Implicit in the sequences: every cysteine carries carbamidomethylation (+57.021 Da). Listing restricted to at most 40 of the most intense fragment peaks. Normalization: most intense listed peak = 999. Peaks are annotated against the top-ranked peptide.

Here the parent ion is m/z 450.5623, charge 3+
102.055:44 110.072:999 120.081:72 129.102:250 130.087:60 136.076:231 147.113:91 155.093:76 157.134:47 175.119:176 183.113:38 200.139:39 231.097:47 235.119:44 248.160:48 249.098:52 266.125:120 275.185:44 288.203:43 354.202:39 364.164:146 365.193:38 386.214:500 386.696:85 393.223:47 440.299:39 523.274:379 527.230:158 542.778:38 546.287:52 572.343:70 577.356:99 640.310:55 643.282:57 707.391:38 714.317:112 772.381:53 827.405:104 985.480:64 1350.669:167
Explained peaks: 175.12 -> y1, 386.21 -> y3, 523.27 -> y4, 707.39 -> y6, 354.20 -> y6 2+, 985.48 -> y8, 542.78 -> y9 2+, 266.13 -> b2, 365.19 -> b3, 643.28 -> b5, 714.32 -> b6, 827.41 -> b7, 249.10 -> b2-NH3, 235.12 -> int. HP, 110.07 -> immonium H, 136.08 -> immonium Y
Candidates, best first:
1. HQVYDALHPNR - 99%
Chemical formula: C59H88N20O17 | Backbone bonds with an ion: 7 of 10 | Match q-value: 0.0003 | Source protein: EF-hand domain-containing protein (NEMVEDRAFT_v1g89117, A7RPR4) | Location: 391-401 | Protein's organism: Nematostella vectensis | Residues the ladder does not order: H1-Q2, Y4-D5, P9-N10

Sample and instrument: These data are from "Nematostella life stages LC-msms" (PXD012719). Sample species: Nematostella vectensis. The protein sample was treated with trypsin for digestion. The mass spectrometer was Q Exactive. These are deconvoluted peaks, so an ion of higher charge, the precursor included, can appear at its 1+ m/z.